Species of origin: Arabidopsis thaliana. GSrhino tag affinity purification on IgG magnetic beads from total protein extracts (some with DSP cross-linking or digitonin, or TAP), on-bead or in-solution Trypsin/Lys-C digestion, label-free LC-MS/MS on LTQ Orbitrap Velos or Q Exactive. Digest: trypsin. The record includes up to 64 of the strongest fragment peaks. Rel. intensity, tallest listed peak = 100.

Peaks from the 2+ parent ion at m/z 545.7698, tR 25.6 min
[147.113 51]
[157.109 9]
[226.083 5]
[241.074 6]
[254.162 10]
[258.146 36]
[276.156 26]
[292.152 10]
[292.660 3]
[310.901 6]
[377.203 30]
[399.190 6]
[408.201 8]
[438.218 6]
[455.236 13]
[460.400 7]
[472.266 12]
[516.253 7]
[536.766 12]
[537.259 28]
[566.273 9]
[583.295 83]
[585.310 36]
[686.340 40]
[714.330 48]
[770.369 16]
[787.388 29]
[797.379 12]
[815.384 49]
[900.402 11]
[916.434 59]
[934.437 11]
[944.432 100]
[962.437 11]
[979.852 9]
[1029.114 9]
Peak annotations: 944.43 = b8, 583.30 = b5, 916.43 = a8, 147.11 = y1, 815.38 = b7, 714.33 = b6, 686.34 = a6, 258.15 = y2-H2O, 377.20 = y3, 787.39 = a7, 537.26 = parent-NH3^2+, 276.16 = y2, 455.24 = b4, 536.77 = parent-H2O^2+, 797.38 = b7-H2O, 934.44 = y8, 254.16 = b2, 292.15 = b5^2+, 566.27 = b5-NH3, 399.19 = b7-H2O^2+
First choice: RPSNQMTEK
Confidence: confident, 99%
Runners-up: none
Calculated monoisotopic mass: 1089.5237 Da
Mass error: +1.2 ppm
Share of listed intensity explained: 81%
Backbone bonds with an ion: 7 of 8
Observed mass: 1089.525 Da
Stretches of unproven order: S3-N4